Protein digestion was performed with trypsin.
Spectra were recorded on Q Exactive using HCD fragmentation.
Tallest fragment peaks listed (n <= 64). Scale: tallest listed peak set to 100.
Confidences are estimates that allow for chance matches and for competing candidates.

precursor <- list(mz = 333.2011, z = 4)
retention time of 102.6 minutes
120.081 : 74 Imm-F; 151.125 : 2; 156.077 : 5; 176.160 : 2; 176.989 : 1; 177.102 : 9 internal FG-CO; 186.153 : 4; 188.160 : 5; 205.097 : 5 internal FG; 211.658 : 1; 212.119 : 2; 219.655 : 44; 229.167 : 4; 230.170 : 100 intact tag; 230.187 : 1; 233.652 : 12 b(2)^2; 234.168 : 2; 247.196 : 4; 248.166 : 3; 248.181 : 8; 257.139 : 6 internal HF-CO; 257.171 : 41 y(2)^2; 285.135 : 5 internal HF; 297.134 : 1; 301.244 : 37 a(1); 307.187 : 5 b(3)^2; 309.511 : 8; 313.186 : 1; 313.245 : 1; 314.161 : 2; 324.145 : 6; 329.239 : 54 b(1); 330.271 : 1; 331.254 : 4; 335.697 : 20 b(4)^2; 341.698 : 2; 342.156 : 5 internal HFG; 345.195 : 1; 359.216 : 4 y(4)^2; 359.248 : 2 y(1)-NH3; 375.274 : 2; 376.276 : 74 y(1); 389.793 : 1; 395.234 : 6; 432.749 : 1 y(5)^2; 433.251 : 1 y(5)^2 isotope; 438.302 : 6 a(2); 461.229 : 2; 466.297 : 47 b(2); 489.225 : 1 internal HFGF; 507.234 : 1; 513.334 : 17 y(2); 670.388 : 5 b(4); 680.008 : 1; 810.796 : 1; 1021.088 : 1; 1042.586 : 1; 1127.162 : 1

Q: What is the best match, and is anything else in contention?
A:
  [TMT6plex]-VHFGFHK[TMT6plex] (0.99)

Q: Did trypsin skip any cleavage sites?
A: No, none.

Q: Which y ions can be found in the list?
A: y1, y2, y4 and y5.